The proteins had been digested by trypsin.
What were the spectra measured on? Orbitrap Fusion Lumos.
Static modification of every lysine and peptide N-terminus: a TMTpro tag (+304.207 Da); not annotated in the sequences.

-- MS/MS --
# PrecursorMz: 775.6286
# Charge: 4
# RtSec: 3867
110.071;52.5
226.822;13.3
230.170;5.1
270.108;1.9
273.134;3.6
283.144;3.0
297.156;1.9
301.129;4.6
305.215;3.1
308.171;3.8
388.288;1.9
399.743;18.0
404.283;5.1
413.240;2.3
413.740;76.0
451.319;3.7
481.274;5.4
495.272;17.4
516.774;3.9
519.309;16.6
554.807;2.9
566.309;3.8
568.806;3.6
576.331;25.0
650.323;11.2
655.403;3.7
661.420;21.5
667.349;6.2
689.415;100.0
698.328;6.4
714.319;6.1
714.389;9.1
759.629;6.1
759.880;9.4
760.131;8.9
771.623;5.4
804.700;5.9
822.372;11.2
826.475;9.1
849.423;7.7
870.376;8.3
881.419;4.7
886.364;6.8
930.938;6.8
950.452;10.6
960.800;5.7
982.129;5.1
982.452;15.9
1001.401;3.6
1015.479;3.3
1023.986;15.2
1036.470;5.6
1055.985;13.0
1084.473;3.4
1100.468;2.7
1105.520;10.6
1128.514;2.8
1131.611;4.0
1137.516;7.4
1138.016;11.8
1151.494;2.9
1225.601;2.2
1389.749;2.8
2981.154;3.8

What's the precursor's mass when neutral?
The expression (m/z − 1.00728) × 4 evaluates to 3098.485 Da.

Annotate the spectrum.
110.071 -> H immonium, 273.134 -> int HY-CO, 301.129 -> int HY, 305.215 -> tag ion, 308.171 -> int GLH, 404.283 -> b(1), 413.740 -> b(5)++, 495.272 -> b(6)++, 519.309 -> b(2), 568.806 -> b(7)++, 576.331 -> b(3), 650.323 -> y(5)-CH4SO, 661.420 -> a(4), 667.349 -> b(12)+++, 689.415 -> b(4), 714.319 -> y(5), 759.629 -> p-CH4SO++++, 759.880 -> p-CH4SO++++ isotope, 760.131 -> p-CH4SO++++ 2nd isotope, 822.372 -> y(7)-CH4SO, 826.475 -> b(5), 849.423 -> y(12)-CH4SO++, 881.419 -> y(12)++, 886.364 -> y(7), 950.452 -> y(14)-CH4SO++, 982.452 -> y(14)++, 1001.401 -> y(8), 1023.986 -> y(15)-CH4SO++, 1036.470 -> y(9)-CH4SO, 1055.985 -> y(15)++, 1100.468 -> y(9), 1105.520 -> y(16)-CH4SO++, 1128.514 -> y(16)-H2O++, 1137.516 -> y(16)++, 1138.016 -> y(16)++ isotope, 1151.494 -> y(10)-CH4SO

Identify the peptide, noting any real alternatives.
VDGLHYFSDNKDVDGDQTYM[+15.9949]R
Confidence: firm

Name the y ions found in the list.
y5, y7, y8, y9, y12, y14, y15 and y16.

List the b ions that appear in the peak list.
b1, b2, b3, b4, b5, b6, b7 and b12.

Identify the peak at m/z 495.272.
m/z 495.272 represents b(6)++, namely the first 6 residues (VDGLHY), charge 2+.